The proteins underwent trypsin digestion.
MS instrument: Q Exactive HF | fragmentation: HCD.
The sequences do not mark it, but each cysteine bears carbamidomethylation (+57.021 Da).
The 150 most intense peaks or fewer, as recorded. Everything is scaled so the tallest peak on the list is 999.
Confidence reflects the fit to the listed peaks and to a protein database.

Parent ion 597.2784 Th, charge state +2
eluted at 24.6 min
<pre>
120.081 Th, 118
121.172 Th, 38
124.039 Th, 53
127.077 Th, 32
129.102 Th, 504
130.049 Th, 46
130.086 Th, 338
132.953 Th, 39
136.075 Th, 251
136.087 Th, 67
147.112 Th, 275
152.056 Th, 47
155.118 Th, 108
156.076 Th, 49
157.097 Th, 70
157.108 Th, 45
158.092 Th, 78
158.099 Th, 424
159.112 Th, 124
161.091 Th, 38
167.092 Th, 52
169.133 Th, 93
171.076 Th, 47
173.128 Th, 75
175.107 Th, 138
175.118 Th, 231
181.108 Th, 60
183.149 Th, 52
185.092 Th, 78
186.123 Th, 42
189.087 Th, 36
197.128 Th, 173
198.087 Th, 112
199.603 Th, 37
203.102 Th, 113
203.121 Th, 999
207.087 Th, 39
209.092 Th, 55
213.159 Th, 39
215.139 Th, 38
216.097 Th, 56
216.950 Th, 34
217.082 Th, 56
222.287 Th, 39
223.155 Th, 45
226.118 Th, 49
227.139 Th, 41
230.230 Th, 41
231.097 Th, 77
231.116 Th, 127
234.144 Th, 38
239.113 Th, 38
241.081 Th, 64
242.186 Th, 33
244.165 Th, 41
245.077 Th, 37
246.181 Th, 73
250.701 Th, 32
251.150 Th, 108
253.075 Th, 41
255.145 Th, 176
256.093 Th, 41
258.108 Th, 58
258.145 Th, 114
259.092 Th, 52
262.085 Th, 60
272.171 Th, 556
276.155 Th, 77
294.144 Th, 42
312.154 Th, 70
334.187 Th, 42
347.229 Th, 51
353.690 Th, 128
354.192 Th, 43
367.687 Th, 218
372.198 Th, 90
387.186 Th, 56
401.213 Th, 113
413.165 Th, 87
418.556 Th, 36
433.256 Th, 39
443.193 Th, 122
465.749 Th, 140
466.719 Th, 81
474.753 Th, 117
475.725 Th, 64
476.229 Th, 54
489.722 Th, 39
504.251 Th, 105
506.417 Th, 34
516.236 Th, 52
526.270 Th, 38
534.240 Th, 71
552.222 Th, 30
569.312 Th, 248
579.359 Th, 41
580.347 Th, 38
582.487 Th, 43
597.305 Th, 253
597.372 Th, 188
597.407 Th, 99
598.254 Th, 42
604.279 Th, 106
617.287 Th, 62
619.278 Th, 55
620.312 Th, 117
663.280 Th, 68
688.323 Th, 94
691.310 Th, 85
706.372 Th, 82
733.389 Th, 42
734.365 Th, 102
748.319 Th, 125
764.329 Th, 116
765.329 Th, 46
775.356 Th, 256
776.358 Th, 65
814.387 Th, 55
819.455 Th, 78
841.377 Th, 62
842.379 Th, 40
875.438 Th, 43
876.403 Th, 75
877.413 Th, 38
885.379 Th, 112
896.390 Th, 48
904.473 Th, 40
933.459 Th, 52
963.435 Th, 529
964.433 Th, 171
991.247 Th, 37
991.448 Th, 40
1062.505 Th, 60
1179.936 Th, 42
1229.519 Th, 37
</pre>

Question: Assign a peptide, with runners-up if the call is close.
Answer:
- MVSTSATDEPR | near certain, 99%

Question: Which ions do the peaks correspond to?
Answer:
157.108	y1-H2O+
158.092	y1-NH3+
175.118	y1+
203.121	a2+
231.116	b2+
255.145	y2-NH3+
272.171	y2+
401.213	y3+
516.236	y4+
617.287	y5+
688.323	y6+
775.356	y7+
776.358	y7+ isotope
876.403	y8+
877.413	y8+ isotope
963.435	y9+
964.433	y9+ isotope
1062.505	y10+

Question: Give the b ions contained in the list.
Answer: b2.

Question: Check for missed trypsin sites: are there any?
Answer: It has none.

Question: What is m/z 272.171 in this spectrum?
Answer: At m/z 272.171: y2+, corresponding to the last 2 residues (PR), charge 1+.

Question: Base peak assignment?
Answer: For m/z 203.121, the assignment is a2+: the first 2 residues (MV), charge 1+, minus CO.